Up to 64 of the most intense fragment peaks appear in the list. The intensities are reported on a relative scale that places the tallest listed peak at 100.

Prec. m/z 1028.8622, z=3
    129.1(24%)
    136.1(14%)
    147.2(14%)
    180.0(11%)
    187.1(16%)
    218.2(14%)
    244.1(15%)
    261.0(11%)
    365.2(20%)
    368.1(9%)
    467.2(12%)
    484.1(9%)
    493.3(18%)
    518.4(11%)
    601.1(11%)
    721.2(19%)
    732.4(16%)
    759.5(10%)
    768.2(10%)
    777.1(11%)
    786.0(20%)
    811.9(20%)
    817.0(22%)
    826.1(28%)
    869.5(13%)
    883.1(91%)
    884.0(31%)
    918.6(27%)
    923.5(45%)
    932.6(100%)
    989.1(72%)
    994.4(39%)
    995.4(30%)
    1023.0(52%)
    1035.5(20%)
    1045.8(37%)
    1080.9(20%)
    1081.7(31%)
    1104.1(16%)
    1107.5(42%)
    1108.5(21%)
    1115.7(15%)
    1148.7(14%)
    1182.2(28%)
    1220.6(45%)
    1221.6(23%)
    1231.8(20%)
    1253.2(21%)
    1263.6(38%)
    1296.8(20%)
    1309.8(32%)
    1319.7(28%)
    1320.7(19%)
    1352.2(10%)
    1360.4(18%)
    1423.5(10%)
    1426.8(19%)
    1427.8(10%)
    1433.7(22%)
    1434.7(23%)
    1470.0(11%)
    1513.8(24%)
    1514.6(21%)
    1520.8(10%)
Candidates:
1. IFDRYLNLLDYSHNVLLASDVEQFAK as its M+1 isotope (85%)
2. anything else (15%)
Chemical formula: C142H215N35O42
Theoretical neutral mass: 3082.5764 Da
Bonds covered: 19 of 25
Precursor neutral mass: 3083.565 Da (M+1 peak)
Interpreted peaks: y1 +K (147.2), y2 +A (218.2), y3 +F (365.2), y4 +Q (493.3), y8 (923.5), y9 +A (994.4), y10 +L (1107.5), y11 +L (1220.6), y12 +V (1319.7), y14^2 +HN (786.0), y19^2 (1081.7), y20^3 +N (759.5), b8 (1035.5), b8^2 (518.4), b9 +L (1148.7), b10 +D (1263.6), b11 +Y (1426.8), b12 +S (1513.8), b13^2 +H (826.1), b14^2 +N (883.1), b15^2 +V (932.6), b16^2 +L (989.1), b17^2 +L (1045.8), b20^2 +ASD (1182.2), b21^2 +V (1231.8), b23^2 +EQ (1360.4), y1-H2O (129.1), b13-H2O^2 (817.0), b19-H2O^2 (1115.7), y6 or b18^3 (721.2), y13 or b24^2 (1433.7), Imm-Y (136.1), y9+i (995.4), y10+i (1108.5), y11+i (1221.6), y12+i (1320.7), b11+i (1427.8), b12+i (1514.6)

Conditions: Protein cleavage by trypsin. Spectra from Orbitrap Fusion, fragmentation method HCD. Low-resolution MS/MS; allow 0.5 m/z on fragment masses.